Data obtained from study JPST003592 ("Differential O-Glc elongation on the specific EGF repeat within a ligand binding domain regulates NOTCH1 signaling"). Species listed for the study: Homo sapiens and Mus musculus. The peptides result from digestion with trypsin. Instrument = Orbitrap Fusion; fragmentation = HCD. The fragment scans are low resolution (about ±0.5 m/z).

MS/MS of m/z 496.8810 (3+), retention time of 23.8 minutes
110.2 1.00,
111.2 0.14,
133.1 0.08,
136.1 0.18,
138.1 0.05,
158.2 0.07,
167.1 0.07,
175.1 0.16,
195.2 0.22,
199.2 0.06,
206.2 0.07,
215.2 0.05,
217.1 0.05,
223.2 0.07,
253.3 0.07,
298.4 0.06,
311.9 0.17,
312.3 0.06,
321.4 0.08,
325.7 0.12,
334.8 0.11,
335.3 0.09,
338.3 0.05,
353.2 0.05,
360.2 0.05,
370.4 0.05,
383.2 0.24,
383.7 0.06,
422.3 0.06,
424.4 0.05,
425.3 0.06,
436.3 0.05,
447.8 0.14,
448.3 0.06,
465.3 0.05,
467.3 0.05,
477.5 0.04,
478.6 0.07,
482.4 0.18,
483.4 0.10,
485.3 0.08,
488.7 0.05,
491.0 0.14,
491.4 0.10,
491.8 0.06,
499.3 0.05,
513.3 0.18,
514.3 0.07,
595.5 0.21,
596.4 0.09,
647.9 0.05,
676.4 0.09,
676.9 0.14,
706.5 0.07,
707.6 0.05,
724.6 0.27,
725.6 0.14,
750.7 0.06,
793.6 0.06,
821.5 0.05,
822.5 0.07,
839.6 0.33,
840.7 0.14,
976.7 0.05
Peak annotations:
* 175.1 = y1 +R
* 338.3 = y2 +Y
* 425.3 = y3 +S
* 482.4 = y4 +G
* 595.5 = y5 +I
* 298.4 = y5++
* 724.6 = y6 +E
* 839.6 = y7 +N(+0.98)
* 976.7 = y8 +H
* 647.9 = y11++ +GTC(+57.02)
* 676.4 = y12++ +G
* 195.2 = b2 +HG
* 513.3 = b5 +GTC(+57.02)
* 325.7 = b6++ +H
* 383.2 = b7++ +N(+0.98)
* 447.8 = b8++ +E
* 321.4 = y2-NH3
* 706.5 = y6-H2O
* 821.5 = y7-H2O
* 822.5 = y7-NH3
* 335.3 = b4-H2O
* 491.0 = p-H2O+++
* 110.2 = imm. H
* 136.1 = imm. Y
* 514.3 = b5 13C
* 596.4 = y5 13C
* 725.6 = y6 13C
* 840.7 = y7 13C
Possible sequences:
#1 HGGTC(+57.02)HN(+0.98)EIGSYR - 0.99
Mods: carbamidomethylation on C5 and deamidation on N7
Monoisotopic mass: 1487.6212 Da
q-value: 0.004
Taxon: Mus musculus
Precursor neutral mass: 1487.621 Da